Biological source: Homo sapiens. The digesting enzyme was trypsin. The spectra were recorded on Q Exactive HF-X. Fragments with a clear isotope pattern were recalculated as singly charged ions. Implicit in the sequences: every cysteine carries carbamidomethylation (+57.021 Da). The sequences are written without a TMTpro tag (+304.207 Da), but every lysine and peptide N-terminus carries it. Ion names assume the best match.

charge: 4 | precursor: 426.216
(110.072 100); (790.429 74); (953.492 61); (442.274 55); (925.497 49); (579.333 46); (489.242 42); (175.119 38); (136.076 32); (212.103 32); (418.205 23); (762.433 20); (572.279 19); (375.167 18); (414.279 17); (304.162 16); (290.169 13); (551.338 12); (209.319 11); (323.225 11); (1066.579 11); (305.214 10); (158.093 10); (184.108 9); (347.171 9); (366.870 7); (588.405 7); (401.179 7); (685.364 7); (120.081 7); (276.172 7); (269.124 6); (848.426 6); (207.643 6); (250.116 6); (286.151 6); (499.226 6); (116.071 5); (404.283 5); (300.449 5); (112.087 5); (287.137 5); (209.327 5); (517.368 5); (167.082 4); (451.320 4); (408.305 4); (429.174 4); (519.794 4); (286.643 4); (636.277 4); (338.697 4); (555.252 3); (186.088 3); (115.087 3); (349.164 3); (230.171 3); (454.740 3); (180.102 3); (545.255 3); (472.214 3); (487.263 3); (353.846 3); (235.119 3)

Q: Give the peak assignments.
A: 175.119 y1, 304.162 y2, 418.205 y3, 489.242 y4, 636.277 y5, 442.274 b1, 579.333 b2, 290.169 b2^2, 338.697 b3^2, 790.429 b4, 953.492 b5, 1066.579 b6, 158.093 y1-NH3, 286.151 y2-H2O, 287.137 y2-NH3, 401.179 y3-NH3, 472.214 y4-NH3, 572.279 y5-CH4SO, 685.364 y6-CH4SO, 848.426 y7-CH4SO, 414.279 a1, 551.338 a2, 762.433 a4, 925.497 a5, 184.108 internal PN-CO, 186.088 internal AN, 212.103 internal PN, 235.119 internal HP, 349.164 internal HPN, 375.167 internal PNY, 110.072 imm(H), 112.087 imm(R-NH3), 136.076 imm(Y), 305.214 tag ion

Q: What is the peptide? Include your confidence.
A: HHPNYLM[+15.9949]ANER (very strong, 99%)

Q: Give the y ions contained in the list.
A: y1, y2, y3, y4 and y5.